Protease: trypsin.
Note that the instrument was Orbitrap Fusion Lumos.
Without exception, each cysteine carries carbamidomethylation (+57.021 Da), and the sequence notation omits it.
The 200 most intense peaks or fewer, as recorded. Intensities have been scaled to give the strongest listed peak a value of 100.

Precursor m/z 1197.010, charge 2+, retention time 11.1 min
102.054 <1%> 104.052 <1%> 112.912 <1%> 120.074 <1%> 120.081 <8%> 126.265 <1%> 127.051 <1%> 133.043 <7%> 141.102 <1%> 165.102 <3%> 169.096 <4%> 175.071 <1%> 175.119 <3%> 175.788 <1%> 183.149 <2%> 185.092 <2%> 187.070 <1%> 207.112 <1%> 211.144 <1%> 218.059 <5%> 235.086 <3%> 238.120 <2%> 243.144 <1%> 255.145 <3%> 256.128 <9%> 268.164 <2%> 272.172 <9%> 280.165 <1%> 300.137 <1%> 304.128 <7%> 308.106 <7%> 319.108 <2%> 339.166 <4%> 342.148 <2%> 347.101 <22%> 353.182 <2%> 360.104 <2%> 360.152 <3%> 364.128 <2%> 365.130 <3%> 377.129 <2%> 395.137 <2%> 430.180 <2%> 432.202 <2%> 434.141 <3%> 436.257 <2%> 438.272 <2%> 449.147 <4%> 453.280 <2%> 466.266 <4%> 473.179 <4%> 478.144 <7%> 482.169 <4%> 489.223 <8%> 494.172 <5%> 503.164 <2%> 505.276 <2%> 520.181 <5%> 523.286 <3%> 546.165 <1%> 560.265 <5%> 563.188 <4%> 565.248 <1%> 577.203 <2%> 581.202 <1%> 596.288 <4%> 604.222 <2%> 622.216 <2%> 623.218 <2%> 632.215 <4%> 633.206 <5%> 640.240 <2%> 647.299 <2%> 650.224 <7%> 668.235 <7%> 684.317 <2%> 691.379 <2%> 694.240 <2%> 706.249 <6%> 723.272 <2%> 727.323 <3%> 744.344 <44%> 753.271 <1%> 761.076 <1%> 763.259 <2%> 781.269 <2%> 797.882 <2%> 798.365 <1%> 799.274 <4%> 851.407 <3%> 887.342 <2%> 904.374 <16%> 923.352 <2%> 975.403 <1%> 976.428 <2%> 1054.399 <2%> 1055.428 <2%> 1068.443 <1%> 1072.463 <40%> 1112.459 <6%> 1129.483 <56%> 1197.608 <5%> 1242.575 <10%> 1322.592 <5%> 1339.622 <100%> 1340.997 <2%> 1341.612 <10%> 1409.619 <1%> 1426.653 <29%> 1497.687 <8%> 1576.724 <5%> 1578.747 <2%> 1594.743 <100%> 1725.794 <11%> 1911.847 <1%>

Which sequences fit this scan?
1) SSFCGEMPASPLGPACPSAGCPR [confident, 99%]

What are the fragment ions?
175.119 (y_1) | 272.172 (y_2) | 432.202 (y_3) | 489.223 (y_4) | 560.265 (y_5) | 647.299 (y_6) | 744.344 (y_7) | 904.374 (y_8) | 975.403 (y_9) | 1072.463 (y_10) | 1129.483 (y_11) | 565.248 (y_11++) | 1242.575 (y_12) | 1339.622 (y_13) | 1426.653 (y_14) | 1497.687 (y_15) | 1594.743 (y_16) | 797.882 (y_16++) | 1725.794 (y_17) | 1911.847 (y_19) | 175.071 (b_2) | 482.169 (b_4) | 668.235 (b_6) | 799.274 (b_7) | 1054.399 (b_10) | 255.145 (y_2-NH3) | 727.323 (y_7-NH3) | 887.342 (y_8-NH3) | 1055.428 (y_10-NH3) | 1112.459 (y_11-NH3) | 1322.592 (y_13-NH3) | 1409.619 (y_14-NH3) | 1576.724 (y_16-H2O) | 304.128 (b_3-H2O) | 650.224 (b_6-H2O) | 781.269 (b_7-H2O) | 640.240 (a_6) | 141.102 (int PA-CO) | 169.096 (int PA) | 183.149 (int PL-CO) | 185.092 (int SP) | 187.070 (int GE) | 211.144 (int PL) | 218.059 (int CG) | 238.120 (int PAS-H2O) | 256.128 (int PAS) | 268.164 (int PLG) | 300.137 (int MPA) | 308.106 (int FC) | 347.101 (int CGE) | 353.182 (int PASP) | 365.130 (int FCG) | 377.129 (int SFC-H2O) | 395.137 (int SFC) | 436.257 (int PLGPA) | 466.266 (int PASPL) | 473.179 (int PSAGC) | 478.144 (int CGEM) | 494.172 (int FCGE) | 523.286 (int PASPLG) | 596.288 (int PLGPAC) | 102.054 (Imm-E) | 104.052 (Imm-M) | 120.081 (Imm-F) | 133.043 (Imm-C(cam))